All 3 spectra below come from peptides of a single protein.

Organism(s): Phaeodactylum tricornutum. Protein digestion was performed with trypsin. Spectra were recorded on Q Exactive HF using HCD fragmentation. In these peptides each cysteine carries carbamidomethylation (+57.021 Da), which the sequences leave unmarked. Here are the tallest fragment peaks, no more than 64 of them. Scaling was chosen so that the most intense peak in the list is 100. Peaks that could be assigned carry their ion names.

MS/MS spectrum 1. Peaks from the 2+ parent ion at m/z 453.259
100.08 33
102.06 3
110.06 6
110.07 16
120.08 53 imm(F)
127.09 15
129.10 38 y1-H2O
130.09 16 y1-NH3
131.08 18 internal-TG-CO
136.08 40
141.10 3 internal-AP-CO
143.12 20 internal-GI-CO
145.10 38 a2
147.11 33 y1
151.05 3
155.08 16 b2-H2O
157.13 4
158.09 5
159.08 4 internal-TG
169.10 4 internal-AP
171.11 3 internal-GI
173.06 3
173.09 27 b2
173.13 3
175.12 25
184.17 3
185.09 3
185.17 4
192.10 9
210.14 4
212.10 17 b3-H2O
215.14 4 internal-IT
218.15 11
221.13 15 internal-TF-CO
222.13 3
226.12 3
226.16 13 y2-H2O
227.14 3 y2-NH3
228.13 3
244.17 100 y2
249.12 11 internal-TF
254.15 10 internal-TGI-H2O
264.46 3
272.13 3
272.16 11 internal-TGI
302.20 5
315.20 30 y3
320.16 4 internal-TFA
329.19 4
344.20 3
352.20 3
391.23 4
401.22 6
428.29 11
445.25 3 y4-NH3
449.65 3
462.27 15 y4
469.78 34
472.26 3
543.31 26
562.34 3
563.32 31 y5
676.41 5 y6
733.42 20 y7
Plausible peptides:
1. ATGITFAPK (99%)

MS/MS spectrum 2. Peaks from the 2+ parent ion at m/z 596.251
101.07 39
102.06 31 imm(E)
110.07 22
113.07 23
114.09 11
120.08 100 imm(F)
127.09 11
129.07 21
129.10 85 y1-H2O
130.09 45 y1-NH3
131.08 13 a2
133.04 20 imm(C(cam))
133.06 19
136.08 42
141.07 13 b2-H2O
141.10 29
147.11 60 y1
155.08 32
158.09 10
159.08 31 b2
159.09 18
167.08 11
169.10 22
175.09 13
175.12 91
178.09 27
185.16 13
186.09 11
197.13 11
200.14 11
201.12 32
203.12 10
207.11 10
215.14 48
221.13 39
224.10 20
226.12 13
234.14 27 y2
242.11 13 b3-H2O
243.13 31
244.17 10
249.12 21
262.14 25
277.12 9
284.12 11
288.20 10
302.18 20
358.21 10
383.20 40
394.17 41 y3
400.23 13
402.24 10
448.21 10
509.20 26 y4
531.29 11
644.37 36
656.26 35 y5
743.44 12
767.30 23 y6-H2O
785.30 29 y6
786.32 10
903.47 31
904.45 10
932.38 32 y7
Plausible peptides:
1. GTTFEFDCSK (99%)
Another precursor seems to contribute: TGQCVLENIR [z=2] - 175.12 (y1), 288.20 (y2), 402.24 (y3), 531.29 (y4), 644.37 (y5), 743.44 (y6), 903.47 (y7)

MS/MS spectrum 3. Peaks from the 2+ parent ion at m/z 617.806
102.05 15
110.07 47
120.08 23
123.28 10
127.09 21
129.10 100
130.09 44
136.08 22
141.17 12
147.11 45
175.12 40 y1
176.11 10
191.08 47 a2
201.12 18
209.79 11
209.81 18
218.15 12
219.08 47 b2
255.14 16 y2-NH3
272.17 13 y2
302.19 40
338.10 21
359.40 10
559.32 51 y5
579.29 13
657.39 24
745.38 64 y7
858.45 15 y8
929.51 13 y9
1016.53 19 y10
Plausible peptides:
1. M(+15.99)ASAIADSVTPR (99%)

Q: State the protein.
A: Chalcone isomerase domain-containing protein (PTTT1_LOCUS25054, A0A8J9TMZ6).

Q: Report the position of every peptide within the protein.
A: ATGITFAPK (26-34), MASAIADSVTPR (110-121), GTTFEFDCSK (148-157).

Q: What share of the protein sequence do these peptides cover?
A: They cover 15% of the protein, 31 of its 206 residues.